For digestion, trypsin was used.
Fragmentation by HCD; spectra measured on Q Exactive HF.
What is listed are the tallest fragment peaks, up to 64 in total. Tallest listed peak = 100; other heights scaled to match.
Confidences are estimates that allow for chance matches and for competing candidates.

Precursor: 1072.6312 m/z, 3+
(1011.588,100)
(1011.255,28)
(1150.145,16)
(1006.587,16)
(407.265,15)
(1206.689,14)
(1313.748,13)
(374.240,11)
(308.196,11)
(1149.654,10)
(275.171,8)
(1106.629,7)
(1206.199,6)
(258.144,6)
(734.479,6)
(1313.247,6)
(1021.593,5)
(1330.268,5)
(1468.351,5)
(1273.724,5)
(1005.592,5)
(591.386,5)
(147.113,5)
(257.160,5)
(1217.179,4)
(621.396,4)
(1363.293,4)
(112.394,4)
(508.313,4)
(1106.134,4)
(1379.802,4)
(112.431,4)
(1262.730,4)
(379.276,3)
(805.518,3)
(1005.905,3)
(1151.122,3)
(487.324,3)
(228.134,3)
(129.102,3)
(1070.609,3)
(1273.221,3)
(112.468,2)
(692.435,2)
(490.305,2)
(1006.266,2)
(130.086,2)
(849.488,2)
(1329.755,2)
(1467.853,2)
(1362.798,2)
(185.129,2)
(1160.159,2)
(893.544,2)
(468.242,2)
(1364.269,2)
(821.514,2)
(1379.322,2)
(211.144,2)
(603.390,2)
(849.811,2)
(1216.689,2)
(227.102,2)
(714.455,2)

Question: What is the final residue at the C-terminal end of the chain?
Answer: The residue is lysine (K).

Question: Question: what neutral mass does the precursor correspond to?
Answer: M = (m/z − 1.00728) × 3 = 3214.872 Da.

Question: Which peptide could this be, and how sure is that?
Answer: {"LAPPLVTLLSAEPELQYVALRNINLIVQK": 0.99}

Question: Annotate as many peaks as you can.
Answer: 147.11 is y(1); 275.17 is y(2); 374.24 is y(3); 487.32 is y(4); 714.46 is y(6); 1070.61 is y(18)++; 1106.13 is y(19)++; 1149.65 is y(20)++; 1262.73 is y(22)++; 1313.25 is y(23)++; 1362.80 is y(24)++; 1467.85 is y(26)++; 1011.26 is y(27)+++; 185.13 is b(2); 591.39 is b(6); 692.44 is b(7); 805.52 is b(8); 129.10 is y(1)-H2O; 130.09 is y(1)-NH3; 257.16 is y(2)-H2O; 258.14 is y(2)-NH3; 308.20 is internal PPL; 407.27 is internal PPLV; 468.24 is internal PELQ; 508.31 is internal PPLVT; 621.40 is internal PPLVTL; 1106.63 is y(19)++ M+1; 1313.75 is y(23)++ M+1; 1363.29 is y(24)++ M+1; 1468.35 is y(26)++ M+1